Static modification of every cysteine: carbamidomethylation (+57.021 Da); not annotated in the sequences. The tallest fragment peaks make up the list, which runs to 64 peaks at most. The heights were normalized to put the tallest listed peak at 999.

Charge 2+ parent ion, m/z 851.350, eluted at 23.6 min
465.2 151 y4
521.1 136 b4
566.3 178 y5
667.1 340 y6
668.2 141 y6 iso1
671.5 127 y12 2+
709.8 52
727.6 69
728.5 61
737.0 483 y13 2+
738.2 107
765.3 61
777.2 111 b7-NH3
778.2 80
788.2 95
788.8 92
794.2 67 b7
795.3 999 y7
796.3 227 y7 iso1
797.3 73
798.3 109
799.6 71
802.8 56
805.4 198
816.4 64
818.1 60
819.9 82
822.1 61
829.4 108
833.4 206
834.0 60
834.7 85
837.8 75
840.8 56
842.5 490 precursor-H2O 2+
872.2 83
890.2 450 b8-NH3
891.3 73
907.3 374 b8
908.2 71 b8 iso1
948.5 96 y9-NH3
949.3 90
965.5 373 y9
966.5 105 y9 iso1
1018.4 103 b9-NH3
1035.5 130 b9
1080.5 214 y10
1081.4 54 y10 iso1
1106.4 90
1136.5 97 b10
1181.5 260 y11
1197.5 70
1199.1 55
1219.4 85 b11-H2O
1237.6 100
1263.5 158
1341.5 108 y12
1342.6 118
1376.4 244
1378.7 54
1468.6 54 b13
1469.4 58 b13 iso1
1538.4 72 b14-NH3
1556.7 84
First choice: DNMCTDGIQTTCASK (99%)
Molecular formula: C64H108N20O28S3 | Species: Eubacterium limosum | Precursor neutral mass: 1700.685 Da | Stretches of unproven order: D1-N2, C12-A13, S14-K15

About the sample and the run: Species of origin: Eubacterium limosum. Sample conditions: strain: ATCC 8486; genome: CP019962.1; material: cells; treatment: gamma-butyrobetaine as growth substrate; dose: 50 mM; medium: defined anaerobic low salt medium. Proteins were digested with trypsin. These spectra were measured on Orbitrap Fusion. Fragment masses are of low resolution, good to about 0.5 m/z.